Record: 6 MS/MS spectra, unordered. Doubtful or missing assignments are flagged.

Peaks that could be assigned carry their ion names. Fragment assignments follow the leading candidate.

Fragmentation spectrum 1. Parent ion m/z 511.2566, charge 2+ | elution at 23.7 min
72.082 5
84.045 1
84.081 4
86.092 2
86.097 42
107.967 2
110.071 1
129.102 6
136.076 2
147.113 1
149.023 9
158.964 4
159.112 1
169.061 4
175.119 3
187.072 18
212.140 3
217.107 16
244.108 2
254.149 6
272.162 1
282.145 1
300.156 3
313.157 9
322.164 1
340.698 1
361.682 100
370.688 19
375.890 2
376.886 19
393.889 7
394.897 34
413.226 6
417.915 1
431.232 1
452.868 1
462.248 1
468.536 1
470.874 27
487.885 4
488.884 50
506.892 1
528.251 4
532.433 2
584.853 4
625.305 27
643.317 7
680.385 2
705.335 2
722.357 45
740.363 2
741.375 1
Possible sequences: no confident match

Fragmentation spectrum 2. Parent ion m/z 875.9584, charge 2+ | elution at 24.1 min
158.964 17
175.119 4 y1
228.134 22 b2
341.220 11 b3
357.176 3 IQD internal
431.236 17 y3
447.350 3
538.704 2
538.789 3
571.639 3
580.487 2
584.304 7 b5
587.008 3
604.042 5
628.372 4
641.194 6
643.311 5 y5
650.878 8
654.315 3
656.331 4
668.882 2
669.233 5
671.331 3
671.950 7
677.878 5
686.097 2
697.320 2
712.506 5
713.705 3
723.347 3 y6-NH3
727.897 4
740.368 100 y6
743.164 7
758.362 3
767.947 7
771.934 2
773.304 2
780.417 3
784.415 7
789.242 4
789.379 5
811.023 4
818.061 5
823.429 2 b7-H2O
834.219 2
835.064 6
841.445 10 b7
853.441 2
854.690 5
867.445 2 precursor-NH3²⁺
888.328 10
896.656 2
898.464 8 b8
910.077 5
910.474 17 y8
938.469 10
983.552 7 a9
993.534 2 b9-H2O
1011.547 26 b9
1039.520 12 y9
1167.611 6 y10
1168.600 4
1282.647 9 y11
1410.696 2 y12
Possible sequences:
1. AK(+27.99)IQDKEGIPPDQQR (55%)
2. (+27.99)-AKIQDKEGIPPDQQR (30%)
Too few site-determining ions to place the modification firmly.

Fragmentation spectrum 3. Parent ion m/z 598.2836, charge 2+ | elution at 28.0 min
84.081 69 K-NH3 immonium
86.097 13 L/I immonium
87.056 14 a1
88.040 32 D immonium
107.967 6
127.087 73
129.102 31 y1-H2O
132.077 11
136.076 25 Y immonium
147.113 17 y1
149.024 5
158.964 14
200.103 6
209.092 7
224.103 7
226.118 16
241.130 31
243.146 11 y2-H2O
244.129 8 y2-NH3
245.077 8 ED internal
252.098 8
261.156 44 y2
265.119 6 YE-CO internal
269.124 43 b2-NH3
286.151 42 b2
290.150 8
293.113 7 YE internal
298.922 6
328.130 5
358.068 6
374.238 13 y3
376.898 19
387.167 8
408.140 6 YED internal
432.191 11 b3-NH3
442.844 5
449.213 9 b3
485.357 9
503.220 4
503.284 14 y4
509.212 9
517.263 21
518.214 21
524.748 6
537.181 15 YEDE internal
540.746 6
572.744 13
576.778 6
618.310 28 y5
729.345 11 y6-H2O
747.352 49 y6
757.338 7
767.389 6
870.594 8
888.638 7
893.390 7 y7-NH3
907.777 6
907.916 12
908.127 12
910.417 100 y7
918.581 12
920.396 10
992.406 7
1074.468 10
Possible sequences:
1. NK(+43.01)YEDEINK (90%)
Chemical formula: C50H78N14O20
Precursor mass error: +0.8 ppm
Backbone bonds with an ion: 7 of 8
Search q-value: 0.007

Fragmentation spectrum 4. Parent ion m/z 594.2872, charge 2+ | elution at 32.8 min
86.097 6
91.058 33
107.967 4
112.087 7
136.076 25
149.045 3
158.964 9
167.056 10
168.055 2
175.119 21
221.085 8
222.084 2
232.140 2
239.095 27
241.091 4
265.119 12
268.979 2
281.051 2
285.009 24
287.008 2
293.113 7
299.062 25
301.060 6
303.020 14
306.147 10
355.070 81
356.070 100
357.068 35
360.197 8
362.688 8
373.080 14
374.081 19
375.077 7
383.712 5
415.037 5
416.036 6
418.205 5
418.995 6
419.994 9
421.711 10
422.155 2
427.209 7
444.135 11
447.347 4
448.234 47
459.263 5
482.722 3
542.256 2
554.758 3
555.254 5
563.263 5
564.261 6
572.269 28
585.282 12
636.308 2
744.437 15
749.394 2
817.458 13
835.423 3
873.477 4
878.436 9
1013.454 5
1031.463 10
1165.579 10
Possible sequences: unidentified

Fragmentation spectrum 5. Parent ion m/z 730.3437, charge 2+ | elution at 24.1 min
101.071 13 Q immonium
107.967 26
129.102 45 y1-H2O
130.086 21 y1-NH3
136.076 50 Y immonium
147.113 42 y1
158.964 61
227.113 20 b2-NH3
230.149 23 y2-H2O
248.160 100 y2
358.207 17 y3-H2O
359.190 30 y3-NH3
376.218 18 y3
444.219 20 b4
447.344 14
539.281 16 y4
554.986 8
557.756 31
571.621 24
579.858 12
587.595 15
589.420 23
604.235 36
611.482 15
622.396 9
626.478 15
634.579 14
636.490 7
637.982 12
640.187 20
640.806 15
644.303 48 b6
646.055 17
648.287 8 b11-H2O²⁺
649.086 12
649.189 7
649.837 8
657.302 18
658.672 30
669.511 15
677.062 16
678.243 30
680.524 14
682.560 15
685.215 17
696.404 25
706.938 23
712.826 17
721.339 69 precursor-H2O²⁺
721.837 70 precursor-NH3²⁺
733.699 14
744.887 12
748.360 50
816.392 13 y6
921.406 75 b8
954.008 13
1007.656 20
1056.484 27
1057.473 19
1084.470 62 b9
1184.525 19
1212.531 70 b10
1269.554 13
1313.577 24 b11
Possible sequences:
1. SRAEAESW(+3.99)YQTK (90%)
Chemical formula: C62H94N18O23
Precursor mass error: -0.7 ppm
Backbone bonds with an ion: 6 of 11
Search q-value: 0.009

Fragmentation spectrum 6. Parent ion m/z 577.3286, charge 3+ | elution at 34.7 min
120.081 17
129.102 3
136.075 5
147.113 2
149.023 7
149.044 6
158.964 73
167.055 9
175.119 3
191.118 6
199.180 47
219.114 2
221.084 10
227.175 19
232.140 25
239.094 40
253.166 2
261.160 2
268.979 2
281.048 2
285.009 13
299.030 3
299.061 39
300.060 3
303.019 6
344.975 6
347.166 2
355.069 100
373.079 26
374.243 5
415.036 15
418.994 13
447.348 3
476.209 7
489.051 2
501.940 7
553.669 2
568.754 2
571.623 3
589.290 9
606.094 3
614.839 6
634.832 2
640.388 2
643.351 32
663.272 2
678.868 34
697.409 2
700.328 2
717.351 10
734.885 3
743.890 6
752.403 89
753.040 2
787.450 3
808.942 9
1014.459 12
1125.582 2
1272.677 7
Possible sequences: no peptide assigned

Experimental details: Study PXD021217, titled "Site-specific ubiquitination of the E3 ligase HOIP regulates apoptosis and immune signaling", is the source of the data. Organism of origin: Homo sapiens. The study asks how site-specific ubiquitination of the LUBAC catalytic subunit HOIP regulates TNF-induced NF-kB signalling and apoptosis. For mass spectrometry, Myc-HOIP was expressed in HEK293T cells with or without OTULIN (wild type or catalytically inactive C129A), linear-ubiquitinated proteins were pulled down with a GST-linear TUBE, and gel regions at and above the HOIP band were digested to map HOIP ubiquitination sites. Digestion of the proteins employed trypsin. Mass spectrometer Q Exactive, fragmentation HCD.